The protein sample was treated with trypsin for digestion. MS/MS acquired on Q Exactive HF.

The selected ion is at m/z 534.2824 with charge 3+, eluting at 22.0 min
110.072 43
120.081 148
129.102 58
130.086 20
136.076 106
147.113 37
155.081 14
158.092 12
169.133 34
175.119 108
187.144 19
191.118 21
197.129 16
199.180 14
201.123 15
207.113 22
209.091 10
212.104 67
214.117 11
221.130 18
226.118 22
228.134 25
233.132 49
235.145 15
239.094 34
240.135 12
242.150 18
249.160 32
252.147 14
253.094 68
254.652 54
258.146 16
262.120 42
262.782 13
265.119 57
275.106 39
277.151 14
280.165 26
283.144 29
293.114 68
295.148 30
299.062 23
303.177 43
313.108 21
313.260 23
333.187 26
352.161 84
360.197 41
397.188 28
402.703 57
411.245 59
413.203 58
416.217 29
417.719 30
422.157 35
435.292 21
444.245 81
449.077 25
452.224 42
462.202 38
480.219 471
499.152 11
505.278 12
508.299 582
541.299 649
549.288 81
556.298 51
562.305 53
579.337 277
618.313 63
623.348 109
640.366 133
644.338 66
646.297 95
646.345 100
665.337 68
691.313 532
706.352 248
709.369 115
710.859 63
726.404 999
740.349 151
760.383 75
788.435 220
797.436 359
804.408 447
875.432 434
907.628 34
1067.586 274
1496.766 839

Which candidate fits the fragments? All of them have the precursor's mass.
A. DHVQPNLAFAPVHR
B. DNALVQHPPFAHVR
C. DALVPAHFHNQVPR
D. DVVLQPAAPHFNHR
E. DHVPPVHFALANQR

A
Matched b and y fragment ions: 14 for A, 4 for B, 2 for C, 2 for D and 4 for E.

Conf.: 0.98
Fragment assignments:
| m/z | ion |
|---|---|
| 110.072 | imm(H) |
| 120.081 | imm(F) |
| 158.092 | y1-NH3 |
| 169.133 | int(PV-CO) |
| 175.119 | y1 |
| 197.129 | int(PV) |
| 212.104 | int(PN) |
| 226.118 | int(QP) |
| 228.134 | int(VQ) |
| 253.094 | b2 |
| 254.652 | y4²⁺ |
| 295.148 | y2-NH3 |
| 352.161 | b3 |
| 402.703 | b7²⁺ |
| 411.245 | y3 |
| 452.224 | a4 |
| 462.202 | b4-H2O |
| 480.219 | b4 |
| 508.299 | y4 |
| 562.305 | y5-NH3 |
| 579.337 | y5 |
| 691.313 | b6 |
| 709.369 | y6-NH3 |
| 726.404 | y6 |
| 797.436 | y7 |
| 804.408 | b7 |
| 875.432 | b8 |